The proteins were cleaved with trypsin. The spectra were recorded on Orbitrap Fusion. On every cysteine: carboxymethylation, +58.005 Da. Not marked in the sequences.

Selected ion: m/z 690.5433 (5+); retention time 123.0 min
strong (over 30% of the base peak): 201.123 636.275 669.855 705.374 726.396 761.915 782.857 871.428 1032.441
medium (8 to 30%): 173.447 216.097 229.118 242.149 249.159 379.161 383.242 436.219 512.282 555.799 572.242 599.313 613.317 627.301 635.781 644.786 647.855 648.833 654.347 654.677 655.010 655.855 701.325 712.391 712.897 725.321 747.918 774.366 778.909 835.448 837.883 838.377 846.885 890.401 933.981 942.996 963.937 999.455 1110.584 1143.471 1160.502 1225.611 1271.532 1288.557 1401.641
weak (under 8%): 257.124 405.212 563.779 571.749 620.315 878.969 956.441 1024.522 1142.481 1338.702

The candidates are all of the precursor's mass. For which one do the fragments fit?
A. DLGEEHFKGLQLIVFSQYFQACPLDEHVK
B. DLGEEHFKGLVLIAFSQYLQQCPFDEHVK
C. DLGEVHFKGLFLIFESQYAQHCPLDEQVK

DLGEEHFKGLVLIAFSQYLQQCPFDEHVK, candidate B. Count of matched b and y ions: 7 for A, 29 for B and 2 for C.

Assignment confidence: 99%
Peak assignments: {"a2": 201.123, "int SQ": 216.097, "b2": 229.118, "int LQ": 242.149, "int QQ": 257.124, "int SQY": 379.161, "y3": 383.242, "int QYL": 405.212, "y7++": 436.219, "y4": 512.282, "b10++": 563.779, "y9-H2O++": 571.749, "y9-NH3++": 572.242, "b11++": 613.317, "y5": 627.301, "y10-H2O++": 635.781, "y10-NH3++": 636.275, "y10++": 644.786, "b12++": 669.855, "y11++": 701.325, "int PFDEHV": 725.321, "b13++": 726.396, "b14++": 761.915, "y12++": 782.857, "b15++": 835.448, "y13-H2O++": 837.883, "y13-NH3++": 838.377, "y13++": 846.885, "y7": 871.428, "b16++": 878.969, "y14++": 890.401, "b17-H2O++": 933.981, "b17++": 942.996, "b8": 956.441, "y15++": 963.937, "y16++": 999.455, "b18++": 1024.522, "y8": 1032.441, "y9-H2O": 1142.481, "y9-NH3": 1143.471, "y9": 1160.502, "b11": 1225.611, "y10-NH3": 1271.532, "y10": 1288.557, "b12": 1338.702, "y11": 1401.641}